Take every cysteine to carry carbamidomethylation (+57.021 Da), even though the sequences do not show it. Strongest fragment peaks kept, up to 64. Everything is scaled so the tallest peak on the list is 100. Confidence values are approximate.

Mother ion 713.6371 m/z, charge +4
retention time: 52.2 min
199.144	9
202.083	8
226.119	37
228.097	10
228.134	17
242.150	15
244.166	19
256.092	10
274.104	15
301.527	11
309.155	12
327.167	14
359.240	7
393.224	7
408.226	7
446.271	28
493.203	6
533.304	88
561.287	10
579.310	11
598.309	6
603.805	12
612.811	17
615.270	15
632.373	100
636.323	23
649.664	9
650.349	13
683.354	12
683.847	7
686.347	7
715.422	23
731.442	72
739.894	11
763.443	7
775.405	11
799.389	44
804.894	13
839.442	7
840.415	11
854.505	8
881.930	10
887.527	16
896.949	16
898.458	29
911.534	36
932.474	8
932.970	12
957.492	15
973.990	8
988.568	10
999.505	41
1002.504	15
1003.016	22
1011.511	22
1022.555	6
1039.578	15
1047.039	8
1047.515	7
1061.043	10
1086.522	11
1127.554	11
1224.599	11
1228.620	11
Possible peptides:
* ALGATVHIGHAAEHLAQDATGVVVSSAIR	99%
Precursor error: +3.2 ppm | Explained intensity: 47%
Fragment annotation:
199.144	9 (int VV)
202.083	8 (unknown)
226.119	37 (unknown)
228.097	10 (unknown)
228.134	17 (unknown)
242.150	15 (b3)
244.166	19 (unknown)
256.092	10 (unknown)
274.104	15 (unknown)
301.527	11 (unknown)
309.155	12 (unknown)
327.167	14 (unknown)
359.240	7 (y3)
393.224	7 (unknown)
408.226	7 (unknown)
446.271	28 (y4)
493.203	6 (unknown)
533.304	88 (y5)
561.287	10 (unknown)
579.310	11 (y12-NH3++)
598.309	6 (b18+++)
603.805	12 (unknown)
612.811	17 (unknown)
615.270	15 (unknown)
632.373	100 (y6)
636.323	23 (unknown)
649.664	9 (unknown)
650.349	13 (b7)
683.354	12 (b14++)
683.847	7 (unknown)
686.347	7 (unknown)
715.422	23 (unknown)
731.442	72 (y7)
739.894	11 (b15++)
763.443	7 (b8)
775.405	11 (b16++)
799.389	44 (unknown)
804.894	13 (unknown)
839.442	7 (b17++)
840.415	11 (unknown)
854.505	8 (unknown)
881.930	10 (unknown)
887.527	16 (y9)
896.949	16 (b18++)
898.458	29 (unknown)
911.534	36 (unknown)
932.474	8 (b19++)
932.970	12 (b19++ iso1)
957.492	15 (unknown)
973.990	8 (b20-H2O++)
988.568	10 (y10)
999.505	41 (unknown)
1002.504	15 (b21-H2O++)
1003.016	22 (unknown)
1011.511	22 (b21++)
1022.555	6 (unknown)
1039.578	15 (unknown)
1047.039	8 (unknown)
1047.515	7 (unknown)
1061.043	10 (b22++)
1086.522	11 (unknown)
1127.554	11 (unknown)
1224.599	11 (unknown)
1228.620	11 (b13)

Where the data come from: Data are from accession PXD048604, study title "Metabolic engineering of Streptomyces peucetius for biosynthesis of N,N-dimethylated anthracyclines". This sample is of Streptomyces peucetius subsp. caesius origin. The digesting enzyme was trypsin. Spectra were recorded on Q Exactive HF using HCD fragmentation.